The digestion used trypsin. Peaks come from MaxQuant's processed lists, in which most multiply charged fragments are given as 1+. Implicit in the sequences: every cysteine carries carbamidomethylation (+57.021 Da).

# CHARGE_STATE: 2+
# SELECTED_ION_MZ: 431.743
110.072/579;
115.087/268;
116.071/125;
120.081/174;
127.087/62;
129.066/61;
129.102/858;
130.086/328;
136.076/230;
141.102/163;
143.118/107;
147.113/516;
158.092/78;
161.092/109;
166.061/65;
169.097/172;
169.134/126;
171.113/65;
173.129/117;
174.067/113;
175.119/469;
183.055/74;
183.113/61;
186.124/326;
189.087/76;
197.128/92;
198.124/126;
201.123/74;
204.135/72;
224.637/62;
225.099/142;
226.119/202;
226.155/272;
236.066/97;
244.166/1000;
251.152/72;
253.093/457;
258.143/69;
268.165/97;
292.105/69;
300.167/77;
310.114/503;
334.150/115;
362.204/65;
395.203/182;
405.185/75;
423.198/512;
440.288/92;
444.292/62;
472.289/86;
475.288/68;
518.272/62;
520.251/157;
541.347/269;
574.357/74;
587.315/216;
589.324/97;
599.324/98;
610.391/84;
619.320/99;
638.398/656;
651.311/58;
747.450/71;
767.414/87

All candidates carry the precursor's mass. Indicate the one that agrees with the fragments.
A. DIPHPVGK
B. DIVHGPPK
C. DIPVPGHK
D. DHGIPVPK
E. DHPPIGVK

It is D, DHGIPVPK. Matched b and y ions stand at 3 for A, 4 for B, 2 for C, 10 for D and 4 for E.

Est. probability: 99%
Fragment annotation: 244.166 -> y2+, 129.102 -> y1-H2O+, 110.072 -> H immonium, 147.113 -> y1+, 423.198 -> b4+, 310.114 -> b3+, 253.093 -> b2+, 130.086 -> y1-NH3+, 226.155 -> y2-H2O+, 395.203 -> a4+, 520.251 -> b5+, 225.099 -> a2+, 619.320 -> b6+, 268.165 -> int. GIP, 440.288 -> y4+, 610.391 -> y6+, 405.185 -> b4-H2O+, 747.450 -> y7+, 292.105 -> b3-H2O+